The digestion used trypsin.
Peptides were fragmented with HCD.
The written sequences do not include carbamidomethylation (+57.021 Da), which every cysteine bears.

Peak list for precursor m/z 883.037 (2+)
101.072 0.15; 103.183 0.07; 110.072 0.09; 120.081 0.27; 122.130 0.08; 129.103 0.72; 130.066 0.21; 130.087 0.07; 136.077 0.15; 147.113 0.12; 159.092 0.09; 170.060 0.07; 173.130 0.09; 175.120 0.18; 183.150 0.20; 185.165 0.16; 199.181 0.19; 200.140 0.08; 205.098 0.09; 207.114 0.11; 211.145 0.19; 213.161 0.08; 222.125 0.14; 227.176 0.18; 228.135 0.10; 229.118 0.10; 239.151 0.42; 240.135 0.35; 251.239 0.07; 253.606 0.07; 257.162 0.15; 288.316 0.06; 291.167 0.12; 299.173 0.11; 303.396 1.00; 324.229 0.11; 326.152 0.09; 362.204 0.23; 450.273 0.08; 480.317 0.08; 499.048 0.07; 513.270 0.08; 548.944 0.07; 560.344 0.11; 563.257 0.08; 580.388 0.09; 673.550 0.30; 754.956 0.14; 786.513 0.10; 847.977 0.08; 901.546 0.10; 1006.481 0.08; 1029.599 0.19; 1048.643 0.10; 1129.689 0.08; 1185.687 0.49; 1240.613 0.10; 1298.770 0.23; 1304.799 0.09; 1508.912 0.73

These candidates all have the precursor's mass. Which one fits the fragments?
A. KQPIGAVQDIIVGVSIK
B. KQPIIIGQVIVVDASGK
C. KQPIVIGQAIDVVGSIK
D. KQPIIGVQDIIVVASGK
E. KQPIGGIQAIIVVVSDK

Answer: D

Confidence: firm
Identified fragments: 101.072 is Imm-Q, 129.103 is y1-H2O+, 130.087 is y1-NH3+, 147.113 is y1+, 239.151 is b2-H2O+, 240.135 is b2-NH3+, 257.162 is b2+, 291.167 is y3+, 324.229 is internal-PII, 362.204 is y4+, 450.273 is b4-NH3+, 480.317 is internal-PIIGV, 560.344 is y6+, 580.388 is b5+, 754.956 is y15++, 786.513 is y8+, 901.546 is y9+, 1029.599 is y10+, 1185.687 is y12+, 1298.770 is y13+, 1304.799 is b12+, 1508.912 is y15+